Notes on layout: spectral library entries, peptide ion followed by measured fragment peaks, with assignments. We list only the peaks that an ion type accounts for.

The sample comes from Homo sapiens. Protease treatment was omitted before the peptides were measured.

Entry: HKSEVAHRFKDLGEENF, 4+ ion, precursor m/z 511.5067
166.086: 100% = y1+
248.151: 42% = b2-H2O+
263.103: 15% = y2-NH3+
266.161: 61% = b2+
473.256: 10% = b8++
502.608: 15% = b13+++
545.620: 20% = b14+++
545.954: 23% = b14+++ isotope
588.637: 13% = b15+++
610.839: 12% = b10++
652.345: 12% = b6+
668.351: 31% = b11++
817.925: 11% = b14++
818.427: 12% = b14++ isotope
Chance of being right: 99%

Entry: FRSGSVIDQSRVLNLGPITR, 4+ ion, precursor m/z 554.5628
155.081: 18% = int. GP
175.119: 27% = y1+
186.123: 9% = y3-H2O++
243.655: 35% = y4++
259.140: 12% = y2-NH3+
276.166: 22% = y2+
287.150: 13% = b2-NH3+
389.250: 31% = y3+
469.280: 8% = y4-NH3+
486.303: 100% = y4+
535.262: 29% = b5+
543.325: 62% = y5+
606.335: 57% = a6+
617.321: 21% = b11++
634.332: 70% = b6+
656.411: 11% = y6+
666.857: 13% = b12++
668.893: 15% = y12-NH3++
677.402: 22% = y12++
723.402: 20% = b13++
734.915: 43% = y13++
747.415: 11% = b7+
770.454: 8% = y7+
780.418: 77% = b14++
791.458: 9% = y14++
862.446: 18% = b8+
865.472: 9% = b16++
Chance of being right: 99%

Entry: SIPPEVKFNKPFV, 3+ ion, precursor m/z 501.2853
118.087: 4% = y1+
120.081: 11% = imm(F)
173.128: 100% = a2+
201.123: 11% = b2+
265.154: 9% = y2+
324.155: 8% = int. PPE
326.171: 8% = int. PEV
362.207: 17% = y3+
395.227: 3% = b4+
423.224: 4% = int. PPEV
434.582: 3% = y11+++
434.913: 3% = y11+++ isotope
454.266: 3% = int. PEVK
490.301: 3% = y4+
518.310: 4% = int. KFNK
551.319: 4% = int. PPEVK
602.840: 11% = y10++
651.365: 5% = y11++
751.414: 5% = y6+
879.505: 4% = y7+
Chance of being right: 99%